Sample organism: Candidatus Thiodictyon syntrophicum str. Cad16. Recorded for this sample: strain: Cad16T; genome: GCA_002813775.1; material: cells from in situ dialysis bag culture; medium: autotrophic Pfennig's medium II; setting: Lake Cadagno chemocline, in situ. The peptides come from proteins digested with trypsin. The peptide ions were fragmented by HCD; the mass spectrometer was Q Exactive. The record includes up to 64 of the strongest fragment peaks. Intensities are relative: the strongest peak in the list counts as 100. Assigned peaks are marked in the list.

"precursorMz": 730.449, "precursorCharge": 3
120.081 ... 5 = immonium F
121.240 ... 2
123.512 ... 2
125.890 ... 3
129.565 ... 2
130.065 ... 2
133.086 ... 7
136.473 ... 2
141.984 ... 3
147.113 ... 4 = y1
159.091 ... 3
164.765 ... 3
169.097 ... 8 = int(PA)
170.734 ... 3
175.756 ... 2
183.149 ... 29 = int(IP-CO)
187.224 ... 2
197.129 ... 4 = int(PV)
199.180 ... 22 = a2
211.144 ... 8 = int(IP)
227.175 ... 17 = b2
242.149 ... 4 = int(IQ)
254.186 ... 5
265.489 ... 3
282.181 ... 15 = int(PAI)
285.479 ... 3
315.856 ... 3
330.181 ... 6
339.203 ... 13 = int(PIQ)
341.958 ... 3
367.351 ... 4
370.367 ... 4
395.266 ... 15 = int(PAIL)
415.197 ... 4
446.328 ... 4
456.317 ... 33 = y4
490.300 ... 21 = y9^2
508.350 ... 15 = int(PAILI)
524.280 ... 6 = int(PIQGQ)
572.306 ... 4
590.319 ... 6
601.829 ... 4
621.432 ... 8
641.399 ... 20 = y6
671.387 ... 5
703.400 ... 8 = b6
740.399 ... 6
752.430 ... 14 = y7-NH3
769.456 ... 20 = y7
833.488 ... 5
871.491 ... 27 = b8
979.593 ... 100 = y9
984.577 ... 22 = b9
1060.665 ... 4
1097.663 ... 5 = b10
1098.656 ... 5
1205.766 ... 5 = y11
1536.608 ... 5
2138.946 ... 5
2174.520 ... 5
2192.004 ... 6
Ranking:
1) IILSFEPAILIPIQGQPVLK (confident, 99%)
Modifications: none; Chemical formula: C106H177N23O26; Matched intensity: 75%; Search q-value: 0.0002; Source protein: LysM domain-containing protein (THSYN_30970, A0A2K8UIJ3); Location: 283-302; Protein's organism: Candidatus Thiodictyon